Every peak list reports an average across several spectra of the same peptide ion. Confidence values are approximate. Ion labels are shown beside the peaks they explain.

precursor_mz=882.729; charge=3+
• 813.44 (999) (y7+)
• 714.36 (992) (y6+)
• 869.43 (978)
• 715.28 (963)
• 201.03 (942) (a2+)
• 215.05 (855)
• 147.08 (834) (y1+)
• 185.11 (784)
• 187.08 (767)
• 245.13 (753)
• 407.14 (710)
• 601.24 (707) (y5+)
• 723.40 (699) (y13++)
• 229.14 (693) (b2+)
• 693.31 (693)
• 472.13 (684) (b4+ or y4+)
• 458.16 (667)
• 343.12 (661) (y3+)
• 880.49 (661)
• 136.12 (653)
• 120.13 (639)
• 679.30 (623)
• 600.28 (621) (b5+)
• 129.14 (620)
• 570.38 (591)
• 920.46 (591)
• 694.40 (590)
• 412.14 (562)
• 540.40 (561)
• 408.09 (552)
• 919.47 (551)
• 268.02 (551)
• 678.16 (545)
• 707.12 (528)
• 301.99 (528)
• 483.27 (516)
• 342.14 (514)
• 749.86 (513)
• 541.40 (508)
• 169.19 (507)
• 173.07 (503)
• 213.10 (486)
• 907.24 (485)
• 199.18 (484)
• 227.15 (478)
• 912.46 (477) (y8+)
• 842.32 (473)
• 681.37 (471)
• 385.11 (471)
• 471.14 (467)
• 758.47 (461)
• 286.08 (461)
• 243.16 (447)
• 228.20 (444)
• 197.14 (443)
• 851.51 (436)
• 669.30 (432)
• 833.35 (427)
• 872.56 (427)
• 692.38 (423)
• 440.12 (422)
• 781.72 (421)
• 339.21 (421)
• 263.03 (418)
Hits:
1) VEDQQN[+0.9840]QQDDAM[+15.9949]DAEVVLEEVPK, tentative, 55%
2) VEDQQNQQ[+0.9840]DDAM[+15.9949]DAEVVLEEVPK, doubtful, 20%
3) VEDQQNQ[+0.9840]QDDAM[+15.9949]DAEVVLEEVPK, doubtful, 10%
4) VEDQ[+0.9840]QNQQDDAM[+15.9949]DAEVVLEEVPK, doubtful, 10%
Same sequence; the site is what is uncertain.

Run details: The sample analysed here came from Zea mays. For these spectra the fragmentation method was HCD. MS2 resolution: low (0.5 m/z tolerance).